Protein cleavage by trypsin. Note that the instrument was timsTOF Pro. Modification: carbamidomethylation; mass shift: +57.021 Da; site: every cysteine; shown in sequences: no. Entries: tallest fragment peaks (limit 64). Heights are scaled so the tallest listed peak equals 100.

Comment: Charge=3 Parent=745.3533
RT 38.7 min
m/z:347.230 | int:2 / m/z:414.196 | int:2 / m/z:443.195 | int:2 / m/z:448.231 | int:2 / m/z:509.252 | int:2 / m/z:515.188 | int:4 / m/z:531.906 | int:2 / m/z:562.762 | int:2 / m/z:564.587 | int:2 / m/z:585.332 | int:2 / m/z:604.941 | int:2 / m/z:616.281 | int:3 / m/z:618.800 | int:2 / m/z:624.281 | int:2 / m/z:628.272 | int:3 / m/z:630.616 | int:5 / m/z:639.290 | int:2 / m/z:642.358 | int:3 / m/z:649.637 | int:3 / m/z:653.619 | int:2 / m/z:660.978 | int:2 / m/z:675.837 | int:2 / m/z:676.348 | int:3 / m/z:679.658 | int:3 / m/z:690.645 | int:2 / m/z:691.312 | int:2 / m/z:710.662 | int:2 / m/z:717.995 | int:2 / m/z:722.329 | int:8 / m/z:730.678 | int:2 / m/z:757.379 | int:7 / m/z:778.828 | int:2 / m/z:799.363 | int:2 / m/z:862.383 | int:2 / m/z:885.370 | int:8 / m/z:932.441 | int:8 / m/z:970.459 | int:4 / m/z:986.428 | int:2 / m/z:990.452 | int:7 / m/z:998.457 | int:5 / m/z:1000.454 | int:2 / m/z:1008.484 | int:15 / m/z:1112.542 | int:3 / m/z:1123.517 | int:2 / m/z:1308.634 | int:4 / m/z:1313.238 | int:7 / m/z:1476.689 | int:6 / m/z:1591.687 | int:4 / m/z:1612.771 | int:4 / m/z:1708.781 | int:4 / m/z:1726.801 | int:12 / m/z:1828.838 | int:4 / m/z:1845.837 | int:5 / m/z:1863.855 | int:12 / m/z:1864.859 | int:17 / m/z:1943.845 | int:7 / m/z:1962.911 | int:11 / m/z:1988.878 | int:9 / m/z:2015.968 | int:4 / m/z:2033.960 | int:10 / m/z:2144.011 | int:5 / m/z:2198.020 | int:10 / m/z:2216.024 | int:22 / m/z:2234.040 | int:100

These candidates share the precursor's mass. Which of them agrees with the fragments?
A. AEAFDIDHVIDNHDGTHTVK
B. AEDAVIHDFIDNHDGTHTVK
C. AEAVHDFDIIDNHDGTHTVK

Answer: C
Tally of matched b and y ions: 11 for A, 10 for B and 16 for C.

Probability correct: 0.99
Matched peaks: 347.230 (y3); 443.195 (b8²⁺); 515.188 (int HDFD); 585.332 (y5); 618.800 (y11²⁺); 642.358 (y6); 757.379 (y7); 885.370 (b8); 932.441 (y16²⁺); 970.459 (a9); 986.428 (b18-NH3²⁺); 998.457 (b9); 1008.484 (y9); 1123.517 (y10); 1708.781 (y15-H2O); 1726.801 (y15); 1845.837 (y16-H2O); 1863.855 (y16); 1864.859 (y16 M+1); 1962.911 (y17); 1988.878 (b18); 2015.968 (y18-H2O); 2033.960 (y18); 2234.040 (precursor)